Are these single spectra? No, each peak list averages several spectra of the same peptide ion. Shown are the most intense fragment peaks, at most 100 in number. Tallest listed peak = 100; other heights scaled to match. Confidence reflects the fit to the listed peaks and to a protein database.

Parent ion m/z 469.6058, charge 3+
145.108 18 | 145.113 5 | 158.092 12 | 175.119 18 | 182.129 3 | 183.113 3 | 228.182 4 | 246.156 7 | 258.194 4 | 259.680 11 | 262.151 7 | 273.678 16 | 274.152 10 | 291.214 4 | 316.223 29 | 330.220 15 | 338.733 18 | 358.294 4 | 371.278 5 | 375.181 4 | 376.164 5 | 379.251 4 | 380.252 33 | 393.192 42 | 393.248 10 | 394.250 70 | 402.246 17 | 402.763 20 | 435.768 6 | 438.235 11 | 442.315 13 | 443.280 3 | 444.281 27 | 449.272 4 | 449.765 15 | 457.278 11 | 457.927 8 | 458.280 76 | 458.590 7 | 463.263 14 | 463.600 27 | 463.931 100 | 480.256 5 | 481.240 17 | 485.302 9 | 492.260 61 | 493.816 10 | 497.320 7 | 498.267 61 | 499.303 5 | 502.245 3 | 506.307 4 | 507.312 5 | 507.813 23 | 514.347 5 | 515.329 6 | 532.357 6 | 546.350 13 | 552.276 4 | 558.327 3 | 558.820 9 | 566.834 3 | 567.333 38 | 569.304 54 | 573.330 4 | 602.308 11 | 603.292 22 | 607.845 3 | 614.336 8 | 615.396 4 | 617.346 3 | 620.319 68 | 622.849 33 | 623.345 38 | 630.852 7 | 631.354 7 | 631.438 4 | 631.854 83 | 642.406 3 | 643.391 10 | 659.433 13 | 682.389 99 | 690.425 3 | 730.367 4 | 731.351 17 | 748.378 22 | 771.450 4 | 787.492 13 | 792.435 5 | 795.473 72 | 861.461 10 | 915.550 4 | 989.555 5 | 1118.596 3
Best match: [+144.1021]-EK[+144.1021]LQQVMSR (0.99)
PTMs: an iTRAQ 4-plex tag on the N-terminus and an iTRAQ 4-plex tag on K2; Elemental formula: C54[13C]6H107N17[15N]2O17S; Calculated mass: 1405.7955 Da; Matched intensity: 49%
Peak annotations:
| m/z | ion |
|---|---|
| 145.108 | whole tag |
| 158.092 | y1-NH3 |
| 175.119 | y1 |
| 246.156 | a1 |
| 262.151 | y2 |
| 273.678 | b2++ |
| 274.152 | b1 |
| 330.220 | b3++ |
| 375.181 | y3-H2O |
| 376.164 | y3-NH3 |
| 393.192 | y3 |
| 394.250 | b4++ |
| 449.272 | b5-H2O++ |
| 449.765 | b5-NH3++ |
| 458.280 | b5++ |
| 463.600 | precursor-H2O+++ |
| 463.931 | precursor-NH3+++ |
| 492.260 | y4 |
| 499.303 | b6-NH3++ |
| 507.813 | b6++ |
| 514.347 | internal-K[+144.1021]LQ |
| 546.350 | b2 |
| 558.327 | y8-H2O++ |
| 558.820 | y8-NH3++ |
| 567.333 | y8++ |
| 573.330 | b7++ |
| 602.308 | y5-H2O |
| 603.292 | y5-NH3 |
| 607.845 | b8-H2O++ |
| 620.319 | y5 |
| 631.438 | a3 |
| 642.406 | b3-NH3 |
| 659.433 | b3 |
| 730.367 | y6-H2O |
| 731.351 | y6-NH3 |
| 748.378 | y6 |
| 787.492 | b4 |
| 861.461 | y7 |
| 915.550 | b5 |

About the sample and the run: This one is from Plasmodium falciparum. Peptides were fragmented with HCD.